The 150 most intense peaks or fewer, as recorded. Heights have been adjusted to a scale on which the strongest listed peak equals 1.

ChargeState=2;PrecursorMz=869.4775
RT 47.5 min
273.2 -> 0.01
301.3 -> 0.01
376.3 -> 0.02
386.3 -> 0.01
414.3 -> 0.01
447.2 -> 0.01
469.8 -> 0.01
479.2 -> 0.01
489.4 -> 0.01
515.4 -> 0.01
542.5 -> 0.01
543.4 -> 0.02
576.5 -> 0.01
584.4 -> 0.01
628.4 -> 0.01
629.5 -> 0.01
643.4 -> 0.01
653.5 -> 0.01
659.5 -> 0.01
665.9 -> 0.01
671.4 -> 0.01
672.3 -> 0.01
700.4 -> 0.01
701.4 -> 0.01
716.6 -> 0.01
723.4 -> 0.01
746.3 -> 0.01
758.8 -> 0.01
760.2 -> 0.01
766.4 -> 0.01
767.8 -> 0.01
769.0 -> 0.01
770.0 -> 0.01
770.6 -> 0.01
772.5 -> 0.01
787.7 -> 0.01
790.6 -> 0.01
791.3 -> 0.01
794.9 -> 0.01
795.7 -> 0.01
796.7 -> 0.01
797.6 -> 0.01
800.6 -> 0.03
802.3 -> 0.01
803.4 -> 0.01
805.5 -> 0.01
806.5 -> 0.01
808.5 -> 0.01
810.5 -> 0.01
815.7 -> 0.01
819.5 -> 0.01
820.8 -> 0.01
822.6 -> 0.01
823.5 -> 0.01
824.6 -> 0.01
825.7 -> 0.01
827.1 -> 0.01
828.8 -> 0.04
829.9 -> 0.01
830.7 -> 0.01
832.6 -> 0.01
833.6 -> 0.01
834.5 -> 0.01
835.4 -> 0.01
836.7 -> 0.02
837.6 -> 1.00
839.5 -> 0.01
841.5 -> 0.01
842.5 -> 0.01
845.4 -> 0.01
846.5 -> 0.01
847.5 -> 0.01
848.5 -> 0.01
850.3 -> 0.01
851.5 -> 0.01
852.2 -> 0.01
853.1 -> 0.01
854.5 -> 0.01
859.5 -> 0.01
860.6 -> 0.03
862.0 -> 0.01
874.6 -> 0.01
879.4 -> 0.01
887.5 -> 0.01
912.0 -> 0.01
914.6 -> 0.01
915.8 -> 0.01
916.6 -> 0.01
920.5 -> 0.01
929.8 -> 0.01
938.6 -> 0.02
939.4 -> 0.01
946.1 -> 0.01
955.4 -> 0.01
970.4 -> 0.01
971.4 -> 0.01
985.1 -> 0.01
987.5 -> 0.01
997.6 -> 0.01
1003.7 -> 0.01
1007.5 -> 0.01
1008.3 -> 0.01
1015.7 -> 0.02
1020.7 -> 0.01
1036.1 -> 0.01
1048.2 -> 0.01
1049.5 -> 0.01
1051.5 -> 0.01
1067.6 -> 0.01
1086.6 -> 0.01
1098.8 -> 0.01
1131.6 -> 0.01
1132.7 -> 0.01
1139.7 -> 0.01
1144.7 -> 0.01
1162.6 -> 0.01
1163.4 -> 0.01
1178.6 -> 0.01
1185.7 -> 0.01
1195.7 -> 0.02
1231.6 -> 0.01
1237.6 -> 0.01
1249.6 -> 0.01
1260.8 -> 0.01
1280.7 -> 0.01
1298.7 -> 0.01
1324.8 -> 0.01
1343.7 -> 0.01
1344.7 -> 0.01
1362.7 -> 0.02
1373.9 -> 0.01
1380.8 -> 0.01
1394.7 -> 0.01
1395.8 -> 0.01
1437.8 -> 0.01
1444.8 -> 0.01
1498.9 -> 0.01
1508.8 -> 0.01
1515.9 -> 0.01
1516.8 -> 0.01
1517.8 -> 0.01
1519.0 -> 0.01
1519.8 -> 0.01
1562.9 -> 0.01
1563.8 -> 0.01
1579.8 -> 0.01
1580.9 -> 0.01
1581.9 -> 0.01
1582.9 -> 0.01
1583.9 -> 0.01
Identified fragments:
860.6: prec-H2O²⁺
800.6: b5
376.3: y1
543.4: b3
Peptide call: [TMT6plex]-AIEQESQM[Oxidation]SLK[TMT6plex]
Probability: 0.90
Close rivals: none in contention
Error: +1.2 ppm; Matched intensity: 6%; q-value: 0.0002; Residues whose order the peaks leave open: A1-E3, Q4-E5, S6-L10

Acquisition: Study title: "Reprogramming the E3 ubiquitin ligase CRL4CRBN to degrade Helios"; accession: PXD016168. The biological material was derived from Homo sapiens. Recorded for this sample: run type: fraction series; strain: Jurkat; material: cells; health: T-cell acute lymphoblastic leukemia cell line; time: 4 hours; tmt channels: vehicle (DMSO) x3, ALV1 1 µM, ALV2 1 µM; fraction: 23. Digestion enzyme: trypsin. Which instrument and fragmentation? Orbitrap Fusion Lumos and CID. The fragment scans are low resolution (about ±0.5 m/z).